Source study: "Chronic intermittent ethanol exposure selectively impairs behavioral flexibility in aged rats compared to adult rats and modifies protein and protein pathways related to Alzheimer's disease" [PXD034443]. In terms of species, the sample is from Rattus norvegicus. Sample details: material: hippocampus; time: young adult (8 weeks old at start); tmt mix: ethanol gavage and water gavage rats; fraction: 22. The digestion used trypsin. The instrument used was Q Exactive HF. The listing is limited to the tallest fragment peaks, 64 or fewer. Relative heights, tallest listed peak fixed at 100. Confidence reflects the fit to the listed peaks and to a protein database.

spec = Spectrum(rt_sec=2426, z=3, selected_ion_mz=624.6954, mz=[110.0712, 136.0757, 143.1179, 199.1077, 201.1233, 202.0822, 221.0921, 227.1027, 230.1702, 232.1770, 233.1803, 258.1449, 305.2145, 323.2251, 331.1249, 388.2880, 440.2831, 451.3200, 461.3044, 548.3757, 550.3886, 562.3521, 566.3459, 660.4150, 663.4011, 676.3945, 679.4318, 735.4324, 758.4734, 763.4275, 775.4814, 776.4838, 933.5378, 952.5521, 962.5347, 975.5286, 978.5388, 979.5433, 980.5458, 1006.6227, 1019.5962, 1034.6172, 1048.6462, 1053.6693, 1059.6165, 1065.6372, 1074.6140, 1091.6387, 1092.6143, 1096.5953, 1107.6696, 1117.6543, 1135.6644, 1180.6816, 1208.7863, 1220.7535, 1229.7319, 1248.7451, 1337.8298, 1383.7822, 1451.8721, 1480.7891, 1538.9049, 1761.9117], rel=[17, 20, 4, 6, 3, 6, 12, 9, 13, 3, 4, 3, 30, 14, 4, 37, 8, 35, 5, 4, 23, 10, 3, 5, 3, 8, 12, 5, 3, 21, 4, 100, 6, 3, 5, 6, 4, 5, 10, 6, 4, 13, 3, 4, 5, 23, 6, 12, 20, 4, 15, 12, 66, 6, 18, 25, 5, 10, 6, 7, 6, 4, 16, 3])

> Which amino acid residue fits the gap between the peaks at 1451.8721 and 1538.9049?
Peak-to-peak difference 87.0328; matches serine (S), residue mass 87.0320.

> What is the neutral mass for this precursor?
1871.064 Da, obtained as 3 × (m/z − 1.00728).

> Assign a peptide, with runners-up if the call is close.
{"YGISNEK[TMTpro]PEVK[TMTpro]": "confident, 99%"}

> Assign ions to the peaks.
{"136.0757": "Imm-Y", "221.0921": "b2", "258.1449": "int(GIS)", "305.2145": "tag ion", "331.1249": "int(SNE)", "451.3200": "y1", "550.3886": "y2", "660.4150": "y6-H2O++", "676.3945": "int(NEK[TMTpro])", "679.4318": "y3", "758.4734": "y4-H2O", "763.4275": "int(SNEK[TMTpro])", "776.4838": "y4", "1096.5953": "b7", "1208.7863": "y5", "1337.8298": "y6", "1451.8721": "y7", "1538.9049": "y8"}

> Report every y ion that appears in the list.
y1, y2, y3, y4, y5, y6, y7 and y8.

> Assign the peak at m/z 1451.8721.
m/z 1451.8721 is labelled y7, which refers to the last 7 residues (NEKPEVK), charge 1+.

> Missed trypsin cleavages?
No missed sites.

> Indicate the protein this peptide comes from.
RNA polymerase II-associated factor 1 homolog (Paf1, Q4V886), residues 144 to 154.